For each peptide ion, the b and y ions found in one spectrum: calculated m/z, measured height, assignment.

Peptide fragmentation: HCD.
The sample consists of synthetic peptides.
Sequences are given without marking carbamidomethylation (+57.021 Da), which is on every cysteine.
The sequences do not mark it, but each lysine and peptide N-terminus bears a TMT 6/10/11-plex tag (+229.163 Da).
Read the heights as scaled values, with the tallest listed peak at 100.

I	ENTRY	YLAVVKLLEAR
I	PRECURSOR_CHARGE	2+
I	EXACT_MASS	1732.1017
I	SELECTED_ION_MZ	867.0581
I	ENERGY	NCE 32
m/z	intensidad	asignación
175.119	42	y1
246.156	100	y2
375.199	8	y3
393.234	58	b1
488.283	8	y4
506.318	42	b2
577.355	33	b3
601.367	17	y5
670.945	17	y10^2+
676.423	33	b4
744.484	17	b9^2+
775.492	17	b5
780.002	17	b10^2+
1057.693	33	y7
1132.749	8	b6
1156.761	33	y8
1227.799	42	y9
1245.833	8	b7
1340.883	42	y10
1358.918	17	b8
1487.960	50	b9

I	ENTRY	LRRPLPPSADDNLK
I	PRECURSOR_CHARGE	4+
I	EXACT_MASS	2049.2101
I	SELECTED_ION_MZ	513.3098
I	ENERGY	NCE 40
m/z	intensidad	asignación
289.203	2	b5^3+
321.554	21	b6^3+
328.232	2	b3^2+
343.254	2	b1
353.904	10	b7^3+
376.276	100	y1
376.758	1	b4^2+
382.915	7	b8^3+
406.594	2	b9^3+
433.300	4	b5^2+
444.936	19	b10^3+
481.827	3	b6^2+
483.279	15	b11^3+
489.360	21	y2
499.355	3	b2
521.293	2	b12^3+
530.353	2	b7^2+
573.869	11	b8^2+
603.403	5	y3
609.388	5	b9^2+
666.901	24	b10^2+
718.430	2	y4
724.415	32	b11^2+
781.436	13	b12^2+
865.593	1	b5

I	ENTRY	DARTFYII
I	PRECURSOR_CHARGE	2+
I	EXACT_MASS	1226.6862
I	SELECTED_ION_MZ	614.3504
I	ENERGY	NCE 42
m/z	intensidad	asignación
132.102	12	y1
245.186	15	y2
337.195	20	b4^2+
345.197	50	b1
410.729	38	b5^2+
416.234	15	b2
492.261	44	b6^2+
548.803	10	b7^2+
555.318	43	y4
572.335	4	b3
656.365	100	y5
673.383	3	b4
820.451	9	b5
883.504	65	y7
983.515	8	b6